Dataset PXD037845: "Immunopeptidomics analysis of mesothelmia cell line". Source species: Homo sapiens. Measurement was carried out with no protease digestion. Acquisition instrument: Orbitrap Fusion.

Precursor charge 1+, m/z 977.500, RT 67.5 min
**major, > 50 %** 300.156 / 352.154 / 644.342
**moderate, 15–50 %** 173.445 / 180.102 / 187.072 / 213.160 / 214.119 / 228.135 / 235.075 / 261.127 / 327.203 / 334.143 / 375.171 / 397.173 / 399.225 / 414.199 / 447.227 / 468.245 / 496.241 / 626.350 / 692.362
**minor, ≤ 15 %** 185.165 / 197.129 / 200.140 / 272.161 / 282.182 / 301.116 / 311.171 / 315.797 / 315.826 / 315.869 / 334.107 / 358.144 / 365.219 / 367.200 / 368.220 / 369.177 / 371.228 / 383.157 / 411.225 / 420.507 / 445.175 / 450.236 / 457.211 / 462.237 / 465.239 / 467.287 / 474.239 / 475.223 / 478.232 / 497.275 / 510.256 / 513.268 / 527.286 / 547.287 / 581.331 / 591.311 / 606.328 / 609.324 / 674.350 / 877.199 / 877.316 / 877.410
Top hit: GEIVNLM(ox)SV [99%]
Mods: oxidation on M7 | Calculated monoisotopic mass: 976.4899 Da | Intensity explained: 41% | Backbone bonds with an ion: 5 of 8 | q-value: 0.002 | Residues the ladder does not order: G1-E2, M7-V9
Assigned peaks: b3 at 300.156; y3 at 352.154; b5-NH3 at 496.241; IVN internal at 327.203; b2 at 187.072; b6 at 626.350; y3-H2O at 334.143; NLM(ox) internal at 375.171; y4-H2O at 447.227; b4 at 399.225; y4 at 465.239; a3 at 272.161; b6-NH3 at 609.324; b5 at 513.268; VNLM(ox) internal at 474.239; a4 at 371.228